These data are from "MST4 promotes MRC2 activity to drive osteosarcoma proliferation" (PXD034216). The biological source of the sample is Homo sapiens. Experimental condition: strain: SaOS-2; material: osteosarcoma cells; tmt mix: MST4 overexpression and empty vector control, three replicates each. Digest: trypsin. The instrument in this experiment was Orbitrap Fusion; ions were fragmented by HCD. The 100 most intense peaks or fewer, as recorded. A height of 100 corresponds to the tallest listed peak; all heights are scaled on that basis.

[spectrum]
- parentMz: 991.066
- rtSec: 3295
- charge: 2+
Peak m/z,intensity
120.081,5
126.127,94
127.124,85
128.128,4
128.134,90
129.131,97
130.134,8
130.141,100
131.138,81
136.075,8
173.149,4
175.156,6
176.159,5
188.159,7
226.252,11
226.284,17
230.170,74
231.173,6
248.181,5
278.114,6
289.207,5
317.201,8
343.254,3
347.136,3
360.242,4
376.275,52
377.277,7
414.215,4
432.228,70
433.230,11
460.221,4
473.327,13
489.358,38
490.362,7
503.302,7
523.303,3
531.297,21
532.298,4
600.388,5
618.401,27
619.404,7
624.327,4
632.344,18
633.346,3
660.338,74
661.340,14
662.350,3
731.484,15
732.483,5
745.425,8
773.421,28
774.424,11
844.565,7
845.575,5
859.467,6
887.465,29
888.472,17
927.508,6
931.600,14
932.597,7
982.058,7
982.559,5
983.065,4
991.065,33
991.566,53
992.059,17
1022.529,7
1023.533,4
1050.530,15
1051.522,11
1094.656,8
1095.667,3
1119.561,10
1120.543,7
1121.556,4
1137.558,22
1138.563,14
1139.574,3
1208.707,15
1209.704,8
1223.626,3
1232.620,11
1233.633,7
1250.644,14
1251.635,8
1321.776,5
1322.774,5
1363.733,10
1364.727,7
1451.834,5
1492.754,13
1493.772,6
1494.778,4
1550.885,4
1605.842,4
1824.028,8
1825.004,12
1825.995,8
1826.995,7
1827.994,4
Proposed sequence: (tmt)-SDVEINYSLIEIK(tmt)
Conf.: 0.99
Elemental formula: C84[13C]8H151N17[15N]2O28
Observed mass: 1980.117 Da
Order not shown by the fragments: none
Peak identities:
  126.127 reporter
  127.124 reporter
  128.128 reporter
  128.134 reporter
  129.131 reporter
  130.134 reporter
  130.141 reporter
  131.138 reporter
  136.075 imm(Y)
  230.170 whole tag
  231.173 whole tag M+1
  278.114 NY internal
  289.207 a1+
  317.201 b1+
  376.275 y1+
  377.277 y1+ M+1
  414.215 b2-H2O+
  432.228 b2+
  433.230 b2+ M+1
  489.358 y2+
  490.362 y2+ M+1
  503.302 a3+
  531.297 b3+
  532.298 b3+ M+1
  600.388 y3-H2O+
  618.401 y3+
  619.404 y3+ M+1
  632.344 a4+
  633.346 a4+ M+1
  660.338 b4+
  661.340 b4+ M+1
  731.484 y4+
  732.483 y4+ M+1
  745.425 a5+
  773.421 b5+
  774.424 b5+ M+1
  844.565 y5+
  845.575 y5+ M+1
  859.467 a6+
  887.465 b6+
  888.472 b6+ M+1
  931.600 y6+
  932.597 y6+ M+1
  982.058 precursor-H2O++
  982.559 precursor-H2O++ M+1
  983.065 precursor-H2O++ M+2
  991.065 precursor++
  991.566 precursor++ M+1
  992.059 precursor++ M+2
  1022.529 a7+
  1023.533 a7+ M+1
  1050.530 b7+
  1094.656 y7+
  1095.667 y7+ M+1
  1120.543 b8-NH3+
  1137.558 b8+
  1138.563 b8+ M+1
  1139.574 b8+ M+2
  1208.707 y8+
  1209.704 y8+ M+1
  1250.644 b9+
  1363.733 b10+
  1364.727 b10+ M+1
  1605.842 b12+